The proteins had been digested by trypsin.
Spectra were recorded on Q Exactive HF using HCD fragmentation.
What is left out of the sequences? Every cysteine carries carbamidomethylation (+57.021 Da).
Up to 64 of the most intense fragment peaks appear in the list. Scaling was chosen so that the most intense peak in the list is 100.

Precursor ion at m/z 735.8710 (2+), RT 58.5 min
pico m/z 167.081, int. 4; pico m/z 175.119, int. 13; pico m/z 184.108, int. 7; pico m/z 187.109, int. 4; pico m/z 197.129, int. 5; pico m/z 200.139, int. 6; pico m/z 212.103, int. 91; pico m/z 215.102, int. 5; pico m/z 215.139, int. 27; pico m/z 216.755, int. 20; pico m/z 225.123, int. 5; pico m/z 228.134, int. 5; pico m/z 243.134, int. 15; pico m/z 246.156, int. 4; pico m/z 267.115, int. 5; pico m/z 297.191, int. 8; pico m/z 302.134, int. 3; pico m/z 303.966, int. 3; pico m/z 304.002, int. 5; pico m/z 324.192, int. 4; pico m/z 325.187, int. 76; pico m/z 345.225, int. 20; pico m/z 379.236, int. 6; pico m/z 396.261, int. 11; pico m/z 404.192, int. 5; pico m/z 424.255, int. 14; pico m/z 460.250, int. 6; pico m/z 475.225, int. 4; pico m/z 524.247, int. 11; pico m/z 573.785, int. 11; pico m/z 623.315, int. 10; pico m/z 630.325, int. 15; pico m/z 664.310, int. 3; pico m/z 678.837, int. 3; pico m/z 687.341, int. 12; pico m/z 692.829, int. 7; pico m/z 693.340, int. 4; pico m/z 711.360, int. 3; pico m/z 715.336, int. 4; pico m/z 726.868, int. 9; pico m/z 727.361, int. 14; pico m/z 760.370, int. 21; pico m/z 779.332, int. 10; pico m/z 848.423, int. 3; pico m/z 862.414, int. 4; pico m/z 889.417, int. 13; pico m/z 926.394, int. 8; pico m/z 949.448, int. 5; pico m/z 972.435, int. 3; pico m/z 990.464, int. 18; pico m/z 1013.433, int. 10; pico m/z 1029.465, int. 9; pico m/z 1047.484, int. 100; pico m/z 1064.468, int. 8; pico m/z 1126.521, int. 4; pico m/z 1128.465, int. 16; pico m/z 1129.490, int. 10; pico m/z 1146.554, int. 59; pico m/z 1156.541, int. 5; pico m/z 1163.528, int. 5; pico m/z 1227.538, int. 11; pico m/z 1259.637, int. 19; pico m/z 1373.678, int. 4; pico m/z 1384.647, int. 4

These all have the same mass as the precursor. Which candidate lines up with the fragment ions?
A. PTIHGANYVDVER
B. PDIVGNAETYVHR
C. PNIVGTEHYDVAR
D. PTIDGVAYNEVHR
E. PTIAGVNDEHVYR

The answer is C. Matched ions (b and y): 3 for A, 3 for B, 22 for C, 3 for D and 3 for E.

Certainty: 99%
Peak assignments: {"175.119": "y1", "184.108": "a2", "187.109": "int(DV-CO)", "200.139": "int(NI-CO)", "212.103": "b2", "215.102": "int(DV)", "228.134": "int(NI)", "246.156": "y2", "297.191": "a3", "325.187": "b3", "345.225": "y3", "396.261": "a4", "424.255": "b4", "460.250": "y4", "524.247": "y9^2", "573.785": "y10^2", "623.315": "y5", "630.325": "y11^2", "678.837": "y12-NH3^2", "687.341": "y12^2", "711.360": "b7", "726.868": "precursor-H2O^2", "727.361": "precursor-NH3^2", "760.370": "y6", "848.423": "b8", "889.417": "y7", "990.464": "y8", "1029.465": "y9-H2O", "1047.484": "y9", "1126.521": "b10", "1146.554": "y10", "1259.637": "y11", "1373.678": "y12"}